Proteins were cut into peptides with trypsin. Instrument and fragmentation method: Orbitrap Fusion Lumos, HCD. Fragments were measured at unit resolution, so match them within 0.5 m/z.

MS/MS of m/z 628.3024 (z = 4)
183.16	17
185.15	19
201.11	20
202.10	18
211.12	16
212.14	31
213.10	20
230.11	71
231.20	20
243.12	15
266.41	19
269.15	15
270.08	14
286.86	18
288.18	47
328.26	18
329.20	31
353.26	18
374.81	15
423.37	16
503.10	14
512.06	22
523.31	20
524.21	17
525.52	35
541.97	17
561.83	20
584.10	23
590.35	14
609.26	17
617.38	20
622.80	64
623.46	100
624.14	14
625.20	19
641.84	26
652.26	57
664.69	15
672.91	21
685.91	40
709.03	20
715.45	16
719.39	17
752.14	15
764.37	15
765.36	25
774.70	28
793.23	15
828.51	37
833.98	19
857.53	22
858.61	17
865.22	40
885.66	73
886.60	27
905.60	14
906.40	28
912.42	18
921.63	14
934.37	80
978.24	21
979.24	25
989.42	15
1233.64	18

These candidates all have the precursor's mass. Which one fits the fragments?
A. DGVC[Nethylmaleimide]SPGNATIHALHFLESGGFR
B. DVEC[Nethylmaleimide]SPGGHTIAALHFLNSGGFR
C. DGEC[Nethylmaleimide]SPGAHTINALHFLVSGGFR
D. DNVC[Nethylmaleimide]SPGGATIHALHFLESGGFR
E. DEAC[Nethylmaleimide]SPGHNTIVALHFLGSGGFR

(D)

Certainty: very strong
Ion assignments: b2-H2O (212.14) | b2 (230.11) | b3 (329.20) | y5 (523.31) | y9²⁺ (525.52) | b11-H2O²⁺ (561.83) | y11²⁺ (617.38) | precursor-H2O⁴⁺ (624.14) | y6 (652.26) | y12²⁺ (685.91) | y7 (765.36) | y14²⁺ or y22-H2O³⁺ (793.23) | y15²⁺ (828.51) | y17²⁺ (885.66) | y8 (912.42) | y18²⁺ (934.37) | y11 (1233.64)